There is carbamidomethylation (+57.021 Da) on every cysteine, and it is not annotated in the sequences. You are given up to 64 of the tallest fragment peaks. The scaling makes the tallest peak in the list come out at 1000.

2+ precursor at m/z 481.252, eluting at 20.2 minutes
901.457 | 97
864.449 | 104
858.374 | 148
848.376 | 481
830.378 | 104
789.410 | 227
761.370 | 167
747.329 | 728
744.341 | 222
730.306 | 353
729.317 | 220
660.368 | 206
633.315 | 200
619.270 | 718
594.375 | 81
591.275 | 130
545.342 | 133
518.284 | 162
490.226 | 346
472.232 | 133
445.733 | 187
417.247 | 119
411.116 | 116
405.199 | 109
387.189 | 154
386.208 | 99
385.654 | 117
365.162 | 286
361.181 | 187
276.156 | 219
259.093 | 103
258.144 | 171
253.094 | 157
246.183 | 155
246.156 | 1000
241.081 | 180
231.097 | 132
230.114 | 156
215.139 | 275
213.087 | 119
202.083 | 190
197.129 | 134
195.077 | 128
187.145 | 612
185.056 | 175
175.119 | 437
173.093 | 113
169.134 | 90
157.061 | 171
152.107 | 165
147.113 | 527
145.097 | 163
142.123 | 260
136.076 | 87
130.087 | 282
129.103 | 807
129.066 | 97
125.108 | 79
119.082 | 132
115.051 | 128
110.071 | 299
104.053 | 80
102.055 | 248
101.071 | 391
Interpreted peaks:
102.055 immonium E
145.097 a2
173.093 b2
175.119 y1
386.208 y6-H2O^2
417.247 y3
445.733 y7^2
545.342 y4
660.368 y5
789.410 y6
Candidates, best first:
1) ATEDKLER (90%)
Mods: none
Theoretical neutral mass: 960.4876 Da
Share of listed intensity explained: 13%
Backbone bonds with an ion: 6 of 7
Species: Bombyx mori
Neutral mass: 960.489 Da
Residues whose order the peaks leave open: L6-E7
Likely also present: LTQEEDAR (2+), giving b2 215.139, y2 246.156, y3 361.181, y4 490.226, y5 619.270, y6 747.329, y7 848.376

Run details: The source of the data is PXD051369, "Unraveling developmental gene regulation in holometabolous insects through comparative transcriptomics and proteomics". The sample analysed here came from Bombyx mori. Experimental condition: material: whole animal; time: pupa, day 3 post-pupation; stage: pupa. Protease: trypsin. Mass spectrometer Orbitrap Exploris 480, fragmentation HCD.